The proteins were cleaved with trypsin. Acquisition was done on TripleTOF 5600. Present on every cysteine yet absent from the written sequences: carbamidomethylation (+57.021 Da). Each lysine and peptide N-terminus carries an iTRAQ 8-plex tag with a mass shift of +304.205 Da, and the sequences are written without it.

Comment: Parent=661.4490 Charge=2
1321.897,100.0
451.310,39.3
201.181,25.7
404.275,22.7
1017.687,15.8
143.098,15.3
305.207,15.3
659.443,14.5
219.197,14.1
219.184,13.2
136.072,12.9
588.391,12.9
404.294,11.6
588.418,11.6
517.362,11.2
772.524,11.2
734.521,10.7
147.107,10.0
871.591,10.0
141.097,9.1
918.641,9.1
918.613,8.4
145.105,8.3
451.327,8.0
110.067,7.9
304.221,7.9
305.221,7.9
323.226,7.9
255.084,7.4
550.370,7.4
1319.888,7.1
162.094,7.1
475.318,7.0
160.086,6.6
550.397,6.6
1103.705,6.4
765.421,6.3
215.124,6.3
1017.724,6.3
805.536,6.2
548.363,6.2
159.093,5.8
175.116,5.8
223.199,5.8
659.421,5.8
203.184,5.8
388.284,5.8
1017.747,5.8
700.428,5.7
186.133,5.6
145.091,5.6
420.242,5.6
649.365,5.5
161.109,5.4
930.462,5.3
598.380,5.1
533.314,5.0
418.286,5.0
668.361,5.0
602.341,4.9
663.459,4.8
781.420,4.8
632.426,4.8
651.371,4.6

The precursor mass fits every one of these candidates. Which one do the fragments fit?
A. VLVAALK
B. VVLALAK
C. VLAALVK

VLAALVK, listed as C.

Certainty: 99%
Marked peaks: 404.28: b1; 451.31: y1; 517.36: b2; 550.40: y2; 588.39: b3; 659.44: b4; 663.46: y3; 734.52: y4; 772.52: b5; 805.54: y5; 871.59: b6; 918.64: y6; 1321.90: parent